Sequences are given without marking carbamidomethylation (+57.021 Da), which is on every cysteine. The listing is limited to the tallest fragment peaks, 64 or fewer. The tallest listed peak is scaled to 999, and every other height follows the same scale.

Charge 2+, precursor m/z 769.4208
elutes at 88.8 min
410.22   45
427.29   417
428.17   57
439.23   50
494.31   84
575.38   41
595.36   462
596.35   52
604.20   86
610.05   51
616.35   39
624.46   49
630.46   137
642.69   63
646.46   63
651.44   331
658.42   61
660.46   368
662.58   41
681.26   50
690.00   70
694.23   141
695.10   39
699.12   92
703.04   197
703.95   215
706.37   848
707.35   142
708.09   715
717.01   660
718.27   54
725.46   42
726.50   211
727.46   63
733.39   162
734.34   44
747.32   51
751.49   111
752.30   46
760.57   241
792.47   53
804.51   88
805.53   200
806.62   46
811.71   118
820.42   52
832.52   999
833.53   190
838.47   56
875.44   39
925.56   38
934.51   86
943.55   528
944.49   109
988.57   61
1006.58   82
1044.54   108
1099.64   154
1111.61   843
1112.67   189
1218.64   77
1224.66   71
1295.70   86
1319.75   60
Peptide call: HRTVPAAVPGICFL, 0.99
Modifications: only the fixed ones
Molecular formula: C70H112N20O17S
Precursor mass error: +2.3 ppm
Matched intensity: 34%
Source protein: Fructose-bisphosphate aldolase B (ALDOB, P05062)
Location: 258-271
Protein's organism: Homo sapiens
Precursor neutral mass: 1536.827 Da
Order not fixed by the main ion series: H1-V4, P5-A7, P9-I11
Assigned peaks:
m/z 439.23: y3
m/z 494.31: b4
m/z 630.46: b12 2+
m/z 703.95: b13 2+
m/z 706.37: y6
m/z 707.35: y6 isotope
m/z 733.39: b7
m/z 734.34: b7 isotope
m/z 760.57: p-H2O 2+
m/z 804.51: a8
m/z 805.53: y7
m/z 806.62: y7 isotope
m/z 832.52: b8
m/z 833.53: b8 isotope
m/z 1044.54: y10
m/z 1099.64: b11

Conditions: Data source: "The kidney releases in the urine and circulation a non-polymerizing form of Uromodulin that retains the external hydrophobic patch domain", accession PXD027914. This one is from Homo sapiens. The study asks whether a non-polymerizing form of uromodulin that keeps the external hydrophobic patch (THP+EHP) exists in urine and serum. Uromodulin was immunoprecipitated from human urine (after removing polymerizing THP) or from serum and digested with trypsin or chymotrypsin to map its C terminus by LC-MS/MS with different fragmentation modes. Experimental condition: method: Orbitrap Fusion Lumos, chymotrypsin digest, CID. The digest was prepared with chymotrypsin. For these spectra the fragmentation method was CID. Low-resolution MS/MS; allow 0.5 m/z on fragment masses.